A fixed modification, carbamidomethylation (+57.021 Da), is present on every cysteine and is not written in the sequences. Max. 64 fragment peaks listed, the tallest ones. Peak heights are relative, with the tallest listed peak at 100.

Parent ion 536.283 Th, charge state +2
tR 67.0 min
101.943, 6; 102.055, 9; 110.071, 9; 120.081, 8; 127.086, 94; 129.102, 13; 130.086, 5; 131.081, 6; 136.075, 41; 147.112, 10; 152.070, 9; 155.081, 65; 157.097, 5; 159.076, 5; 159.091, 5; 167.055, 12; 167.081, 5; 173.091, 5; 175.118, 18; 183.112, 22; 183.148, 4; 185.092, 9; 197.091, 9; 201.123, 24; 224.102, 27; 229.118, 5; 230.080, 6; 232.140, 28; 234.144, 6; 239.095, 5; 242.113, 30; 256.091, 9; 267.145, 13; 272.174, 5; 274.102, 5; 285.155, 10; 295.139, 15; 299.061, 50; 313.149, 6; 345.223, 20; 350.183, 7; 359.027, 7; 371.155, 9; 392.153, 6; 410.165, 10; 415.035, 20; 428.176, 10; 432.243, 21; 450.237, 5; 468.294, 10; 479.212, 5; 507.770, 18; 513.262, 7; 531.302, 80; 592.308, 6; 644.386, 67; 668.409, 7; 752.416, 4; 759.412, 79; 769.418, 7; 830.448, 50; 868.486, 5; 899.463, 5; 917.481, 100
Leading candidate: GPSADIWIGR
Reliability: near certain
Formula: C48H74N14O14 | Theoretical neutral mass: 1070.5509 Da | Matched intensity: 70% | Backbone bonds with an ion: 9 of 9 | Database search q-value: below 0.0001 | Measured neutral mass: 1070.551 Da
Peak labels: [(127.086, "a2"), (131.081, "int(SA-CO)"), (155.081, "b2"), (157.097, "int(PS-CO)"), (159.076, "int(SA)"), (159.091, "immonium W"), (167.081, "int(PS-H2O)"), (175.118, "y1"), (185.092, "int(PS)"), (201.123, "int(DI-CO)"), (224.102, "b3-H2O"), (229.118, "int(DI)"), (232.140, "y2"), (242.113, "b3"), (256.091, "int(SAD-H2O)"), (274.102, "int(SAD)"), (285.155, "a4"), (295.139, "b4-H2O"), (313.149, "b4"), (345.223, "y3"), (371.155, "int(PSAD)"), (410.165, "b5-H2O"), (428.176, "b5"), (450.237, "y8-H2O^2"), (507.770, "y9^2"), (531.302, "y4"), (644.386, "y5"), (759.412, "y6"), (830.448, "y7"), (899.463, "y8-H2O"), (917.481, "y8")]

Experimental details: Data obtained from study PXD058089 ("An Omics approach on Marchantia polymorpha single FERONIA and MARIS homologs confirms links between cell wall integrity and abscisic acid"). The origin of the sample is Marchantia polymorpha. For digestion, trypsin was used. Note that the data were acquired on Q Exactive Plus with HCD fragmentation.